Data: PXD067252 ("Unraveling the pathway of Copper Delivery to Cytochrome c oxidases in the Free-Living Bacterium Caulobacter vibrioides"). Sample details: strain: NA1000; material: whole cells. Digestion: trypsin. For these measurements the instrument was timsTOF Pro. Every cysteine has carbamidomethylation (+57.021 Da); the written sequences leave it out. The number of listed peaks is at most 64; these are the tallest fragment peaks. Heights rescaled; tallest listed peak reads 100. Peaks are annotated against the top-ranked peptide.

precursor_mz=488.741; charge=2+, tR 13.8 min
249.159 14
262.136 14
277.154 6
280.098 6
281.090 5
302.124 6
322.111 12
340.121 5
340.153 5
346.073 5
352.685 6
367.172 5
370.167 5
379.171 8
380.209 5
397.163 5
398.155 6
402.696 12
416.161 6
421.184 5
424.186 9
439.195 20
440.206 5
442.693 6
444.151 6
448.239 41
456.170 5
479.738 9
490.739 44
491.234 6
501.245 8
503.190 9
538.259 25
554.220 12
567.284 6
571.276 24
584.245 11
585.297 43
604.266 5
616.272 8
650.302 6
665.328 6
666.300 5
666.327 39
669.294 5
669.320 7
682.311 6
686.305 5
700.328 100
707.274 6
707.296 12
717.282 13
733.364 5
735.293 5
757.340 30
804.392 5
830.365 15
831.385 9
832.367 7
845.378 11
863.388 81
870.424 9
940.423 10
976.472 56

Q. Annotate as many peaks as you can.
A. 249.159 -> a2, 262.136 -> y2, 277.154 -> b2, 439.195 -> internal-DHSV, 448.239 -> y4, 479.738 -> prec-H2O 2+, 503.190 -> internal-YDHS, 567.284 -> y5-H2O, 585.297 -> y5, 616.272 -> b5, 682.311 -> y6-H2O, 700.328 -> y6, 830.365 -> b7, 845.378 -> y7-H2O, 863.388 -> y7, 976.472 -> prec

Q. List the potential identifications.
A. LYDHSVDK
Chance of being right: 99%